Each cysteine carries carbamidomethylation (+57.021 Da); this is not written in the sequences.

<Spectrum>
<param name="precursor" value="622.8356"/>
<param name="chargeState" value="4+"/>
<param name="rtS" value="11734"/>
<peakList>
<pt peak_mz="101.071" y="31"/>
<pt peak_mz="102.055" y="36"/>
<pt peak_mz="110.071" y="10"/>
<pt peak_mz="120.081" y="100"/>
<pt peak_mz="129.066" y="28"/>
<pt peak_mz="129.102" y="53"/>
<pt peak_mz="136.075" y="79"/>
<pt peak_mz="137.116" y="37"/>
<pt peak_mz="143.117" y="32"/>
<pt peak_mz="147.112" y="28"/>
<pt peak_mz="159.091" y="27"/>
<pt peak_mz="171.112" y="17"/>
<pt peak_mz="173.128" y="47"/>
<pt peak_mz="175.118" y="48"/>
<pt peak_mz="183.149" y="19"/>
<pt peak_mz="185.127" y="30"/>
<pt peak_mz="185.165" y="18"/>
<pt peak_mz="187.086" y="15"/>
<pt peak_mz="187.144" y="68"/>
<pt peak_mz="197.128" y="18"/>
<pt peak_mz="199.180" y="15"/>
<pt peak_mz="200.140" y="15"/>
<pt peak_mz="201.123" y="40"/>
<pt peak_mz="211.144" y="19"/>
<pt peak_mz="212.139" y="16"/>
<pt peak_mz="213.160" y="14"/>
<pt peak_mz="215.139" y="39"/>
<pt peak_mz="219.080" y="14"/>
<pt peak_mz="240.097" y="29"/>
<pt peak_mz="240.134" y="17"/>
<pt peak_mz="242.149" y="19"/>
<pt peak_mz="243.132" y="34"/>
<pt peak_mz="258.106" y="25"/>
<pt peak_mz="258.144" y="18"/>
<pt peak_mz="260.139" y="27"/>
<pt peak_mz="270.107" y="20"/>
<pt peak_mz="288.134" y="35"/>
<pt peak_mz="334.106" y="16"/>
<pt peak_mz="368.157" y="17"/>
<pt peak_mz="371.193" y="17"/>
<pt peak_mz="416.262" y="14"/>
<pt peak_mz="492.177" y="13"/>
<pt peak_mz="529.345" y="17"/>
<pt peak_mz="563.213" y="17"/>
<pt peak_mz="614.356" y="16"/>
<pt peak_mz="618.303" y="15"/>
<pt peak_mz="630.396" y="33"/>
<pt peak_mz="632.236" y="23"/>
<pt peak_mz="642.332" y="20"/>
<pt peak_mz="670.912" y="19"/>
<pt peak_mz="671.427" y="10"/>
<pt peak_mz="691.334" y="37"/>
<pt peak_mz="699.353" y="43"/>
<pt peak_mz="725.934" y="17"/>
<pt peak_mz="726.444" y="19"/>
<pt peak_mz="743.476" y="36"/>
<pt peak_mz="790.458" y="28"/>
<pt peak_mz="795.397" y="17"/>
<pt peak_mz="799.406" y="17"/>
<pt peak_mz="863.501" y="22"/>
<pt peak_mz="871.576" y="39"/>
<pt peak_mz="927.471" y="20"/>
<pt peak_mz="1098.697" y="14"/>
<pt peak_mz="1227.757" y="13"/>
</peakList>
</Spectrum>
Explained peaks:
175.12,y1
416.26,y3
529.35,y4
630.40,y5
743.48,y6
871.58,y7
1098.70,y9
1227.76,y10
670.91,y11^2+
863.50,y14^2+
219.08,b2
334.11,b3
492.18,b5
563.21,b6
726.44,y6-NH3
725.93,y12-H2O^2+
790.46,y13-NH3^2+
270.11,b3-CH4SO
632.24,b7-H2O
371.19,LEQ internal
101.07,imm. Q
102.06,imm. E
Sequences that fit:
#1 M[Oxidation]ADSAASLEQQLEQVKLTLLQR, 99%
Modifications: oxidation on M1; Calculated monoisotopic mass: 2487.3003 Da; Precursor error: +5.2 ppm; Matched intensity: 30%; Protein's organism: Homo sapiens; Observed mass: 2487.313 Da; Order not fixed by the main ion series: M1-A2, S4-A5, S7-L8, E9-Q11, Q14-V15, L20-Q21

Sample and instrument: Sample from Homo sapiens. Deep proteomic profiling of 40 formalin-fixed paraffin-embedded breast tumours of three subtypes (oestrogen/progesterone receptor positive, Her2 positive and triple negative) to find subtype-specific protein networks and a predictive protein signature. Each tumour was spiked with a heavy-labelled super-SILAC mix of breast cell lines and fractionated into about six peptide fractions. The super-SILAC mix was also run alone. Experimental condition: material: breast tumour tissue (FFPE) spiked with super-SILAC mix. Proteins were proteolysed with trypsin. Dissociation method: HCD.